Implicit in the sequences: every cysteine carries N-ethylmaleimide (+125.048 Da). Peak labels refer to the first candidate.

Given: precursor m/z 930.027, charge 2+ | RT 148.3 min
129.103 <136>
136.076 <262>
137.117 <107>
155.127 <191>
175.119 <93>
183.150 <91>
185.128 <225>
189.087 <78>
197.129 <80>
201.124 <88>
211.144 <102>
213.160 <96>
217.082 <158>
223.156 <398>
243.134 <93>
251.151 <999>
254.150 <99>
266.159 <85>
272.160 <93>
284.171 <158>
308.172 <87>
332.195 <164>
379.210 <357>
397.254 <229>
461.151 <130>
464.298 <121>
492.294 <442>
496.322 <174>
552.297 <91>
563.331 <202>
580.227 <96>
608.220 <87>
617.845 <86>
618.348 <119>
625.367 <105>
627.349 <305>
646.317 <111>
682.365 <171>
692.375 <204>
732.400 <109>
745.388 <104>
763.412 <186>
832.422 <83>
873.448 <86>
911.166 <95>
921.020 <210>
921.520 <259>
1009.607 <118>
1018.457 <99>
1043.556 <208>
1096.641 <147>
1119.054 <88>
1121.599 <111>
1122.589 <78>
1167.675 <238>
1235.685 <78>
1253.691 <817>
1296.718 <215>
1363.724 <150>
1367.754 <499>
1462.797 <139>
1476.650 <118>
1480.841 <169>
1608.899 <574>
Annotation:
mz,ion
137.117,y1-H2O
155.127,y1
185.128,AI internal
213.160,VL internal
223.156,a2
243.134,LE internal
251.151,b2
254.150,GTL-H2O internal
266.159,y2-H2O
272.160,GTL internal
284.171,y2
308.172,b3
379.210,b4
397.254,y3
464.298,a5
492.294,b5
496.322,y4
552.297,b12-H2O++
563.331,b6
617.845,b13++
618.348,b13++ isotope
625.367,y5
682.365,b14++
692.375,b7
763.412,b8
921.020,precursor-H2O++
921.520,precursor-NH3++
1009.607,y9
1096.641,y10
1121.599,b12
1167.675,y11
1296.718,y12
1363.724,b14
1367.754,y13
1462.797,b15
1480.841,y14
1608.899,y16
Sequence: HLGAIAEASGTLLEVLEK[Label:13C(6)15N(2)] (0.99)
Modifications: a heavy SILAC label on K18
Chemical formula: C76[13C]6H139N19[15N]2O27
Calculated monoisotopic mass: 1858.0291 Da
Matched intensity: 67%
Protein match: Peroxisomal multifunctional enzyme type 2 (Mfe2, Q9VXJ0)
Residues: 288-305
Neutral mass: 1858.039 Da
Order taken from the database: H1-L2, G10-L12

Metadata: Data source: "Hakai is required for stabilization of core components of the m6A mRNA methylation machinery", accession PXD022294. Sample: Drosophila melanogaster. Experimental condition: strain: S2R+; material: cells; silac mix: Hakai knockdown (heavy) vs lacZ control knockdown (light), forward. Proteolysis: trypsin. Run on Q Exactive Plus, fragmented with HCD.